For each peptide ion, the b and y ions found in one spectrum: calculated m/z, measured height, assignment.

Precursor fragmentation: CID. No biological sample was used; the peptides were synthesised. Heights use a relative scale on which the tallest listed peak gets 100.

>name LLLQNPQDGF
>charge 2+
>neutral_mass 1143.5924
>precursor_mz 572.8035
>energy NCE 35
mass/charge,RA %,annotation
166.086,43,y1
223.108,18,y2
227.175,16,b2
338.135,13,y3
340.259,7,b3
466.193,20,y4
468.318,78,b4
582.361,71,b5
677.289,66,y6
679.414,12,b6
805.348,11,y7
807.472,25,b7
918.432,3,y8
922.499,18,b8
979.521,100,b9
1031.516,4,y9
//

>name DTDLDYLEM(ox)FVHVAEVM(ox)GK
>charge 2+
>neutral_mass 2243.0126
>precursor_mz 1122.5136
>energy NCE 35
mass/charge,RA %,annotation
332.109,1,b3
351.170,15,y3
445.193,12,b4
450.238,21,y4
560.220,17,b5
579.281,25,y5
640.312,6,y11 2+
650.318,49,y6
704.834,14,y12 2+
723.283,27,b6
749.386,39,y7
836.367,16,b7
842.907,76,y14 2+
886.445,100,y8
947.432,45,b16 2+
956.963,50,y16 2+
965.410,57,b8
985.514,53,y9
1014.476,51,y17 2+
1020.950,2,b17 2+
1049.461,25,b18 2+
1065.000,66,y18 2+
1112.445,10,b9
1132.582,21,y10
1259.514,11,b10
1279.617,67,y11
1358.582,32,b11
1408.660,59,y12
1495.641,69,b12
1521.744,32,y13
1594.709,60,b13
1665.746,27,b14
1684.807,7,y14
1794.789,50,b15
1799.834,12,y15
1893.858,36,b16
1912.918,1,y16
//

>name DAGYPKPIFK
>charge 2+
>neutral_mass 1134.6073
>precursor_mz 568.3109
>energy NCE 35
mass/charge,RA %,annotation
187.071,5,b2
244.093,17,b3
294.181,3,y2
316.656,1,b6 2+
316.710,1,y5 2+
365.182,7,b7 2+
365.237,7,y6 2+
407.156,9,b4
407.265,9,y3
446.768,8,y7 2+
475.279,24,y8 2+
495.258,1,b9 2+
504.209,9,b5
504.318,9,y4
510.797,35,y9 2+
632.304,2,b6
632.413,2,y5
729.357,100,b7
729.466,100,y6
842.441,5,b8
892.529,2,y7
949.551,5,y8
989.509,6,b9
1020.588,1,y9
//

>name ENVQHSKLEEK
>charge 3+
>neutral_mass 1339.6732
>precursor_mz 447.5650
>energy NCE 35
mass/charge,RA %,annotation
147.113,4,y1
203.103,1,y3 2+
244.093,15,b2
259.645,3,y4 2+
276.155,36,y2
323.692,3,y5 2+
343.161,2,b3
348.159,4,b6 2+
367.208,12,y6 2+
405.198,5,y3
412.206,6,b7 2+
435.738,100,y7 2+
471.220,2,b4
499.767,19,y8 2+
518.282,6,y4
533.270,21,b9 2+
549.301,42,y9 2+
597.791,10,b10 2+
606.323,6,y10 2+
608.279,3,b5
646.377,1,y5
695.311,1,b6
733.409,1,y6
936.490,1,b8
998.527,1,y8
1097.595,1,y9
//

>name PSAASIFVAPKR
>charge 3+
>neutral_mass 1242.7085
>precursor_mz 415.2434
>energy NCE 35
mass/charge,RA %,annotation
152.111,1,y2 2+
175.119,8,y1
185.092,11,b2
200.637,11,y3 2+
236.156,9,y4 2+
256.129,4,b3
285.690,9,y5 2+
303.214,3,y2
327.166,6,b4
359.224,15,y6 2+
400.267,46,y3
459.282,15,y8 2+
471.304,44,y4
494.801,13,y9 2+
527.282,14,b6
530.319,73,y10 2+
535.306,2,b11 2+
570.372,31,y5
573.835,100,y11 2+
674.351,18,b7
717.441,23,y6
773.419,5,b8
830.525,2,y7
844.456,1,b9
917.557,1,y8
988.594,1,y9
//

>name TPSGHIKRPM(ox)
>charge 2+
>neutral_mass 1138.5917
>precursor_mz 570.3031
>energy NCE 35
mass/charge,RA %,annotation
166.053,3,y1
199.108,10,b2
263.106,22,y2
286.140,1,b3
297.156,1,b6 2+
330.697,1,y5 2+
343.161,7,b4
361.203,3,b7 2+
399.226,17,y6 2+
419.207,32,y3
427.737,63,y7 2+
439.254,23,b8 2+
471.253,100,y8 2+
480.220,12,b5
487.780,31,b9 2+
519.779,67,y9 2+
547.302,70,y4
593.304,23,b6
660.386,36,y5
721.399,12,b7
797.445,21,y6
854.466,24,y7
877.500,36,b8
941.499,5,y8
974.553,12,b9
1038.551,2,y9
//

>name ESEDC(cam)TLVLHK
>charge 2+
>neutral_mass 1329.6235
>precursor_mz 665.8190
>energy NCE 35
mass/charge,RA %,annotation
217.082,2,b2
284.172,34,y2
346.124,3,b3
397.256,100,y3
435.747,40,y7 2+
461.151,14,b4
493.260,31,y8 2+
496.324,91,y4
557.782,49,y9 2+
592.766,8,b10 2+
601.298,57,y10 2+
609.408,37,y5
621.182,6,b5
710.456,44,y6
722.230,3,b6
835.314,13,b7
870.487,70,y7
934.382,22,b8
985.514,52,y8
1047.466,15,b9
1114.556,19,y9
1184.525,44,b10
1201.588,1,y10
//

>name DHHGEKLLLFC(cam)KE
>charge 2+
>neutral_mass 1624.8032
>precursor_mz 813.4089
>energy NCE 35
mass/charge,RA %,annotation
253.093,7,b2
276.155,6,y2
390.152,5,b3
405.215,1,y6 2+
409.201,1,b7 2+
436.186,16,y3
447.173,1,b4
522.285,1,b9 2+
576.216,6,b5
583.254,20,y4
590.326,1,y9 2+
595.819,2,b10 2+
675.835,11,b11 2+
687.366,65,y11 2+
696.339,17,y5
704.311,5,b6
739.882,34,b12 2+
755.895,100,y12 2+
817.395,1,b7
922.507,8,y7
930.479,15,b8
1043.563,22,b9
1050.602,9,y8
1179.644,4,y9
1190.632,20,b10
1236.666,33,y10
1350.662,7,b11
1373.725,17,y11
1478.757,1,b12
//